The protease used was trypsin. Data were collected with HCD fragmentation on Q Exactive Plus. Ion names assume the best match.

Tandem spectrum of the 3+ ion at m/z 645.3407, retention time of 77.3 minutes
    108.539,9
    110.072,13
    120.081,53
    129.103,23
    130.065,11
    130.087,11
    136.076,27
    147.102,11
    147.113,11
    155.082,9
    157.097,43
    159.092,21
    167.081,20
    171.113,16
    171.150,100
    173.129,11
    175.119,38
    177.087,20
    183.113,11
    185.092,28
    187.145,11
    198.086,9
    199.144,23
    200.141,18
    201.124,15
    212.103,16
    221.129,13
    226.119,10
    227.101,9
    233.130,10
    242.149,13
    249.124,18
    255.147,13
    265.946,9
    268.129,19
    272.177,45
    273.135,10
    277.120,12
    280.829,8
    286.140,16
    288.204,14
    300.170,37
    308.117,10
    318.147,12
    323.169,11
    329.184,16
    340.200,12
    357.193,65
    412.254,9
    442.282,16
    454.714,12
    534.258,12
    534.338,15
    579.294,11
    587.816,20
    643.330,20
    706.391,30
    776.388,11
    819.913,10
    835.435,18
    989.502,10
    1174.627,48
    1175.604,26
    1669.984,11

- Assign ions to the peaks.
  175.119 [y(1)], 288.204 [y(2)], 534.338 [y(4)], 706.391 [y(6)], 835.435 [y(7)], 1174.627 [y(10)], 587.816 [y(10)^2], 776.388 [y(13)^2], 819.913 [y(14)^2], 579.294 [y(15)^3], 199.144 [b(2)], 643.330 [b(12)^2], 171.150 [a(2)], 268.129 [int. PST-H2O], 286.140 [int. PST], 340.200 [int. PNK], 120.081 [Imm-F]

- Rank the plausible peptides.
  VVPSTFEPNKEGDFVLR
ID confidence: 0.99